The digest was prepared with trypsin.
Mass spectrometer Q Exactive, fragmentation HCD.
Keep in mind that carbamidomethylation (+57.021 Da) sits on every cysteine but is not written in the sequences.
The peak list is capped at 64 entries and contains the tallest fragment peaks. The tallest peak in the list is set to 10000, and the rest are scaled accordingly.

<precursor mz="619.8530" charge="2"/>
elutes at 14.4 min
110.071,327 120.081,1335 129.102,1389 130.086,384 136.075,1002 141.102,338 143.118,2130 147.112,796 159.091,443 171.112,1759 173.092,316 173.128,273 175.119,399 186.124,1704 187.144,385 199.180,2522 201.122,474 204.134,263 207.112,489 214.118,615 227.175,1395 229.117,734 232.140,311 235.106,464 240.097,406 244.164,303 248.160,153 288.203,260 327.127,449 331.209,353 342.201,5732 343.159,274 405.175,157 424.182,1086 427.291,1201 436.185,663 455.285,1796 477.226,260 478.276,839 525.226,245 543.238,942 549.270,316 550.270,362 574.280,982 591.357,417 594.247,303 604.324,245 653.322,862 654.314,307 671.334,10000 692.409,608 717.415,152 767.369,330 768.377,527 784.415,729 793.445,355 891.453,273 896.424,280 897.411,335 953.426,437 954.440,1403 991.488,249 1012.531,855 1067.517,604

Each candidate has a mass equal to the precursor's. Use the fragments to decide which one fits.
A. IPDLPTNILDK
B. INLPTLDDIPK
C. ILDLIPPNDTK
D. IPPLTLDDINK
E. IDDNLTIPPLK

It is C, ILDLIPPNDTK.

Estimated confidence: 99%
Marked peaks: y1-18 129.102; y1-17 130.086; y1 147.112; a2 199.180; int(LD-28) 201.122; b2 227.175; int(LD) 229.117; y2 248.160; int(PND) 327.127; b3 342.201; int(PPND) 424.182; a4 427.291; b4 455.285; y4 477.226; int(PPNDT) 525.226; y5 574.280; y6-18 653.322; y6-17 654.314; y6 671.334; y7 784.415; y9 1012.531